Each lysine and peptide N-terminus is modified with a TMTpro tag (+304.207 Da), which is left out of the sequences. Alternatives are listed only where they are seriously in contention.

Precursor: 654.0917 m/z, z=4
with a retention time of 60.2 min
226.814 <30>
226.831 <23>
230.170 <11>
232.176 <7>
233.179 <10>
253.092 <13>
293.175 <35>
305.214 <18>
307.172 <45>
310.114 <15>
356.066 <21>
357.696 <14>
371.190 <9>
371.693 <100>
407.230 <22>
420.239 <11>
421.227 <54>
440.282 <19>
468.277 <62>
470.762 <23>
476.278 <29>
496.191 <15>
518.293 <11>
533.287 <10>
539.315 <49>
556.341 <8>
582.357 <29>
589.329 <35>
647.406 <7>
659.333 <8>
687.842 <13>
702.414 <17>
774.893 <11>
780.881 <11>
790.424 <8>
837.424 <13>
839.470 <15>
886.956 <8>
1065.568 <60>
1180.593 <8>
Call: NGHEVVLWGHDPEHIATLER (99%)
Mods: only the fixed ones
Intensity explained: 60%
Bonds covered: 14 of 19
Precursor neutral mass: 2612.338 Da
Fragment annotation: internal HD at 253.09, whole tag at 305.21, b3²⁺ at 307.17, internal GHD at 310.11, b4²⁺ at 371.69, y7²⁺ at 420.24, b5²⁺ at 421.23, b6²⁺ at 470.76, b2 at 476.28, internal WGHD at 496.19, y4 at 518.29, y9²⁺ at 533.29, y5 at 589.33, y11²⁺ at 659.33, y12²⁺ at 687.84, y6 at 702.41, b11²⁺ at 774.89, y13²⁺ at 780.88, y14²⁺ at 837.42, y7 at 839.47, y15²⁺ at 886.96, y9 at 1065.57, y10 at 1180.59

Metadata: Peptides were generated by digestion with trypsin. The mass spectrometer was Orbitrap Fusion Lumos.